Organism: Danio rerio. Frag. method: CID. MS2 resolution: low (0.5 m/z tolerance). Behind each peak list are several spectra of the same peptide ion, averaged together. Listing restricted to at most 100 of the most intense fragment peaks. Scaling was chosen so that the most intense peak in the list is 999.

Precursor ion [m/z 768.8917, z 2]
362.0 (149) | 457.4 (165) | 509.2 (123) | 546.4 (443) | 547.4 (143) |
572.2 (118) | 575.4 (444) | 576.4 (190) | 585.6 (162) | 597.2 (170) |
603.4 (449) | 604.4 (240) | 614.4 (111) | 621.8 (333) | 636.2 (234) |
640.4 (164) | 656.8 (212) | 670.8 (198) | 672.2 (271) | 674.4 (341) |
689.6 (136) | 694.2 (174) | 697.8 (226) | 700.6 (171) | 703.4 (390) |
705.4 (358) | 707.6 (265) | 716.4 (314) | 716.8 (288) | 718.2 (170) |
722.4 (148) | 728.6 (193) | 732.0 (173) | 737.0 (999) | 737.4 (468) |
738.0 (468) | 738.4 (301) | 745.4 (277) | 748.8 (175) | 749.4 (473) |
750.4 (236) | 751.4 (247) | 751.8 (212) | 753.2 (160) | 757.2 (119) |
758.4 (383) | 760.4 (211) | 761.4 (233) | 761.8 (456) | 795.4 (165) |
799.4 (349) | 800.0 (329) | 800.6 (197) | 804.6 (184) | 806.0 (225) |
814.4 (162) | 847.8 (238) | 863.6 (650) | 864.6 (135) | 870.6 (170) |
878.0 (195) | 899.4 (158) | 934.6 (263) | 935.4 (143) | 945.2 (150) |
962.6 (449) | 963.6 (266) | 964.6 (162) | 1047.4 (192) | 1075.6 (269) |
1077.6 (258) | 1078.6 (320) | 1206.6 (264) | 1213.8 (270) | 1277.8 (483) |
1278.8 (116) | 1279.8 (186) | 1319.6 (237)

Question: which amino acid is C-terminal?
Lysine, written K.

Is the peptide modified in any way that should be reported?
Yes, it has oxidation on M7.

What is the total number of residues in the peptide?
Its length is 14 residues.

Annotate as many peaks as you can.
546.4 y5 | 603.4 y6 +G | 716.4 y7 +I | 863.6 y8 +M[Oxidation] | 962.6 y9 +V | 1077.6 y10 +D | 1206.6 y11 +E | 1277.8 y12 +A | 703.4 y13^2+ +K | 575.4 b5 | 674.4 b6 +V | 934.6 b8 +M[Oxidation]I | 1319.6 b12 | 1075.6 b10-17 | 576.4 b5 13C | 864.6 y8 13C | 935.4 b8 13C | 963.6 y9 13C | 1278.8 y12 13C

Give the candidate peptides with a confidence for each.
MKAEDVM[Oxidation]IGTQVAK
Probability: 0.99

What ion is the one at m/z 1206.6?
The peak at m/z 1206.6 is the ion y11, which here means the last 11 residues (EDVMIGTQVAK), charge 1+.

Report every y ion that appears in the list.
y5, y6, y7, y8, y9, y10, y11, y12 and y13.

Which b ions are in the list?
b5, b6, b8 and b12.